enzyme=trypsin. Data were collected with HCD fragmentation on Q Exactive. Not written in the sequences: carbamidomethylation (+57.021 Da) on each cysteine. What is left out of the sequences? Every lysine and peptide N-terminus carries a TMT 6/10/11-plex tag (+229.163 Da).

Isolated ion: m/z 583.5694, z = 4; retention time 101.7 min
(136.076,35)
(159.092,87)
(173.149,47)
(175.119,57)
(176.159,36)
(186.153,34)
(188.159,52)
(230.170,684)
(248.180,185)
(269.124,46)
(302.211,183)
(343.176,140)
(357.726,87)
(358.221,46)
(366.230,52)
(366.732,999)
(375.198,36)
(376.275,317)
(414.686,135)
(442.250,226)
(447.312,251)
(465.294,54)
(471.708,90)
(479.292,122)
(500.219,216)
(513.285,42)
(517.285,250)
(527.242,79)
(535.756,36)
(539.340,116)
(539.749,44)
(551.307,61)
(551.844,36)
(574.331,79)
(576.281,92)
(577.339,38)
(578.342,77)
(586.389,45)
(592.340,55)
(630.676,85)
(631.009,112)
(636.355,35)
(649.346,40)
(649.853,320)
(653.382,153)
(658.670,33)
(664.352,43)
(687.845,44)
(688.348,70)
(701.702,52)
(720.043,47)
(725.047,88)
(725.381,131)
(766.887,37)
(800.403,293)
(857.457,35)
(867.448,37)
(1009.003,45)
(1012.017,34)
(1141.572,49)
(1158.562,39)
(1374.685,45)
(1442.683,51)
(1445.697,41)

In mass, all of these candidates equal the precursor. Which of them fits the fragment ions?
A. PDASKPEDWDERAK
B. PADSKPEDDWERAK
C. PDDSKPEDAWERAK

Candidate A. b and y ions matched to peaks: 14 for A, 12 for B and 8 for C.

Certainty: near certain
Interpreted peaks:
y1: 376.275
y2: 447.312
y3^2+: 302.211
y4^2+: 366.732
y6^2+: 517.285
y9: 1374.685
y9^2+: 687.845
y12^3+: 630.676
b2: 442.250
b3: 513.285
b5^2+: 479.292
b7^2+: 592.340
b8^2+: 649.853
b10^2+: 800.403
y3-NH3: 586.389
y4-H2O^2+: 357.726
y4-NH3^2+: 358.221
immonium W: 159.092
intact tag: 230.170
y12^3+ 13C: 631.009
y9^2+ 13C: 688.348